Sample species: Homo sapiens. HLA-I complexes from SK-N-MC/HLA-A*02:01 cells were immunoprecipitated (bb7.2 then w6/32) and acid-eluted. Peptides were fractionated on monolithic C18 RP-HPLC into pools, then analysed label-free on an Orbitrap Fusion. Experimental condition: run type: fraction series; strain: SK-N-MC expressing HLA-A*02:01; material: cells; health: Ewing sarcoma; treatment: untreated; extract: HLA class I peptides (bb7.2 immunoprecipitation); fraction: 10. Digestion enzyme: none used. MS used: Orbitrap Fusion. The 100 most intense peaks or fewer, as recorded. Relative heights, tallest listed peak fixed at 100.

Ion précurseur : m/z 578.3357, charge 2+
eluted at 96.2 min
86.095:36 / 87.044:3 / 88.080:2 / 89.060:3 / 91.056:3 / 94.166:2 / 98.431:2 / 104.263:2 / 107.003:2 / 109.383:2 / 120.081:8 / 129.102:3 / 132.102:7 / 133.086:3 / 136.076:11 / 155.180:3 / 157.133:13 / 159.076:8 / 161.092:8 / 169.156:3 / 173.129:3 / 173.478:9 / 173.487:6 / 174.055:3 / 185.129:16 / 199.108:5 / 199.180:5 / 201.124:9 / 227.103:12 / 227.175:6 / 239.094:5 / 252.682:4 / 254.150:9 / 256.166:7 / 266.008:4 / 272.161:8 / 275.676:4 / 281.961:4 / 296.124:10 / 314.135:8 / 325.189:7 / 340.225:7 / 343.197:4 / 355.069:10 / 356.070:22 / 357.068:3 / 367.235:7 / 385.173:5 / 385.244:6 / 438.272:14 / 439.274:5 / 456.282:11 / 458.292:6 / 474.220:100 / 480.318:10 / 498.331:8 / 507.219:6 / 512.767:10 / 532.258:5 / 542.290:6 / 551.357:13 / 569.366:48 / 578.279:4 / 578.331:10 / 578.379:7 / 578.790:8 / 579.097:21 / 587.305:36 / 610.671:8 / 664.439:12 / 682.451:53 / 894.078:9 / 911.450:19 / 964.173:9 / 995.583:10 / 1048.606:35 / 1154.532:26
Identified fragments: 161.092 is y2 +AA, 474.220 is y5 +PES, 587.305 is y6 +L, 185.129 is b2 +AL, 256.166 is b3 +A, 343.197 is b4 +S, 456.282 is b5 +L, 569.366 is b6 +L, 682.451 is b7 +L, 995.583 is b10 +PES, 325.189 is b4-H2O, 438.272 is b5-H2O, 551.357 is b6-H2O, 664.439 is b7-H2O, 1048.606 is b11-H2O, 157.133 is a2, 578.331 is precursor^2, 159.076 is int. AS, 173.129 is int. SL-CO, 199.108 is int. PE-CO, 199.180 is int. LL-CO, 201.124 is int. SL, 227.103 is int. PE, 227.175 is int. LL, 254.150 is int. LAS-H2O, 272.161 is int. LAS, 296.124 is int. PES-H2O, 314.135 is int. PES, 385.173 is int. PESA, 385.244 is int. LASL, 86.095 is Imm-L/I, 439.274 is b5-H2O iso1
Suggested sequence: ALASLLLPESAA (prob. 0.99)
Modifications: none | Molecular formula: C52H90N12O17 | Calculated mass: 1154.6547 Da | Precursor mass error: +1.9 ppm | Bonds covered: 7 of 11 | Protein: Tyrosine-protein kinase receptor TYRO3 (TYRO3, Q06418) | Taxon: Homo sapiens | Measured neutral mass: 1154.657 Da | Residues whose order the peaks leave open: A1-L2, P8-S10